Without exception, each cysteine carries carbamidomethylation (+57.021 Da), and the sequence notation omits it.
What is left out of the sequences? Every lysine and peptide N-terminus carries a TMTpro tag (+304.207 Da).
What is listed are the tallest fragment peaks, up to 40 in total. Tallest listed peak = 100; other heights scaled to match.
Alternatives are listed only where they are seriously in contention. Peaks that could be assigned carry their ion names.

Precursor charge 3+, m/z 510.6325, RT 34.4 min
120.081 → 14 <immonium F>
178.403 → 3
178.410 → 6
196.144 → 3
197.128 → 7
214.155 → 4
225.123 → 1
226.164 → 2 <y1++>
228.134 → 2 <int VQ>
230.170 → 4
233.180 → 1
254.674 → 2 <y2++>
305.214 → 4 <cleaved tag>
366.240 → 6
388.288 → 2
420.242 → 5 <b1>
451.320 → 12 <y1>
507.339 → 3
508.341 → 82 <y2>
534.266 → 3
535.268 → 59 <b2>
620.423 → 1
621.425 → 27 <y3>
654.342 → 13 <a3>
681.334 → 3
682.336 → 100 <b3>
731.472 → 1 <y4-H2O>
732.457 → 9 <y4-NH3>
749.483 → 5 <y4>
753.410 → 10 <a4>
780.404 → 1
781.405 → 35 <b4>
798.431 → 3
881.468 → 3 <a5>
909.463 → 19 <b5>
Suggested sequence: DDFVQIGK, 99%
Modifications: only the fixed ones; Molecular formula: C57[13C]14H114N12[15N]4O20; Error: +0.7 ppm; Bond coverage: 7 of 7; Organism: Homo sapiens; Order not fixed by the main ion series: none

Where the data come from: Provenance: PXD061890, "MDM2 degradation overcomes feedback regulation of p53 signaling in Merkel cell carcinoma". Sample source (organism): Homo sapiens. Proteins were proteolysed with trypsin. Run on Orbitrap Fusion Lumos, fragmented with HCD.